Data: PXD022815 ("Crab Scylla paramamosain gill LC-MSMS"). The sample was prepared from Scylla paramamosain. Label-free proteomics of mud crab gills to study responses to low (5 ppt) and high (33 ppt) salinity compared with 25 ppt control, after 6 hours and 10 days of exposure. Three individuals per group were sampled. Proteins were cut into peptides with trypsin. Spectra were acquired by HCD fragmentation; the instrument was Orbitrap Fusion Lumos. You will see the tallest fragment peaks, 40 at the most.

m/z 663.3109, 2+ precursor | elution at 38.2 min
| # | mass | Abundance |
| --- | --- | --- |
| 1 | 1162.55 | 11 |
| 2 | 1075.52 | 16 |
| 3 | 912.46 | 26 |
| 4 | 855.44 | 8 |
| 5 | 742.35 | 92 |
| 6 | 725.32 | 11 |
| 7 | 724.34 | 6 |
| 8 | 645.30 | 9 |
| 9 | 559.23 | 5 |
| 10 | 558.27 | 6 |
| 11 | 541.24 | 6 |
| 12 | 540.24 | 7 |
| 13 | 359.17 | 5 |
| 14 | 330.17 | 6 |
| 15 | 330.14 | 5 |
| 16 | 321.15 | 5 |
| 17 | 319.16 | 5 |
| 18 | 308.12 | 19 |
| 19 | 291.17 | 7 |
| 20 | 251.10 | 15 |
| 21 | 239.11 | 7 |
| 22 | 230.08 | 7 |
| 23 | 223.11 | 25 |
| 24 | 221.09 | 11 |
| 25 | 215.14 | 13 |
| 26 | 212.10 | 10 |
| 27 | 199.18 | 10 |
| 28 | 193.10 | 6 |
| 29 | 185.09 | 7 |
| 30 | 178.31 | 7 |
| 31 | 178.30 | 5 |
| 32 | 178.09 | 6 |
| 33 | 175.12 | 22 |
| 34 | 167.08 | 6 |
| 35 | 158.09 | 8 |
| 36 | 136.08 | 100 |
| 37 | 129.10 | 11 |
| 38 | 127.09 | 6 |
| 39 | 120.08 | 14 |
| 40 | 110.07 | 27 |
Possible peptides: {"YSYGLPSYGYR": "99%"}
Modifications: none | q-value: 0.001 | Precursor neutral mass: 1324.607 Da
Ions assigned:
136.08 imm Y
742.35 y6
912.46 y8
223.11 a2
175.12 y1
308.12 int SYG
1075.52 y9
251.10 b2
1162.55 y10
221.09 int YG
725.32 y6-NH3
645.30 y5
158.09 y1-NH3
855.44 y7
185.09 int PS
541.24 y4-NH3
724.34 y6-H2O
558.27 y4
193.10 int YG-CO
167.08 int PS-H2O
321.15 y2-NH3